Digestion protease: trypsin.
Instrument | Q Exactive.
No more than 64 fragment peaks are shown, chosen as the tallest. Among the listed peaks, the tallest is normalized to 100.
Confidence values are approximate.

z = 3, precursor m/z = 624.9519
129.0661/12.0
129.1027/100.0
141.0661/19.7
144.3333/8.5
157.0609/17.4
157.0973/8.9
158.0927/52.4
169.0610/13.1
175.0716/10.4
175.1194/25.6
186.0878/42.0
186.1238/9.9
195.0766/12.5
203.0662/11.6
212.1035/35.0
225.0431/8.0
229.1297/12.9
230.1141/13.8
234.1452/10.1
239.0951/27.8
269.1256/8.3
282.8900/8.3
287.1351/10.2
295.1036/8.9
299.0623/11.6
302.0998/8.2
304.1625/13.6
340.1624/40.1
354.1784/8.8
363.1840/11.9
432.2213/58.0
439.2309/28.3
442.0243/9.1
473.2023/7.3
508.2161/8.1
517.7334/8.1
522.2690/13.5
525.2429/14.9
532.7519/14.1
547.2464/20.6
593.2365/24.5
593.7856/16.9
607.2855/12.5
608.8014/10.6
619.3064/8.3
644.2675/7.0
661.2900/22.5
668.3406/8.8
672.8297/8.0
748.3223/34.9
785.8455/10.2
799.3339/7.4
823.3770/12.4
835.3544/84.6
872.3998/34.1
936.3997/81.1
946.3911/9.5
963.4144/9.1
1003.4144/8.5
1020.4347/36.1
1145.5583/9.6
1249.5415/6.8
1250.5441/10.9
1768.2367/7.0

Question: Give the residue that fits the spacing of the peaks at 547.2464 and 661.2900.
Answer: With a residue mass of 114.0429, asparagine (N) matches the gap of 114.0436.

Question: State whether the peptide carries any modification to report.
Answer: None to report.

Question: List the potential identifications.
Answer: NAPNQVTQGQSSNDGAER
Match confidence: 99%

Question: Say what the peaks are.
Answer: 158.0927 -> a2 | 169.0610 -> b2-NH3 | 175.1194 -> y1 | 186.0878 -> b2 | 287.1351 -> y2-NH3 | 304.1625 -> y2 | 340.1624 -> int PNQ | 432.2213 -> y4 | 439.2309 -> int PNQV | 473.2023 -> y9-H2O 2+ | 508.2161 -> b5-NH3 | 525.2429 -> b5 | 547.2464 -> y5 | 607.2855 -> b6-NH3 | 644.2675 -> y6-NH3 | 661.2900 -> y6 | 668.3406 -> int PNQVTQ | 748.3223 -> y7 | 835.3544 -> y8 | 946.3911 -> y9-NH3 | 963.4144 -> y9 | 1003.4144 -> y10-NH3 | 1020.4347 -> y10 | 1249.5415 -> y12

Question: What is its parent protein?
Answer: Mucin-5AC-like (LOC115574765, A0A671YMJ9), residues 1235 to 1252.

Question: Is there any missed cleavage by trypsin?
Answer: Missed sites: 0.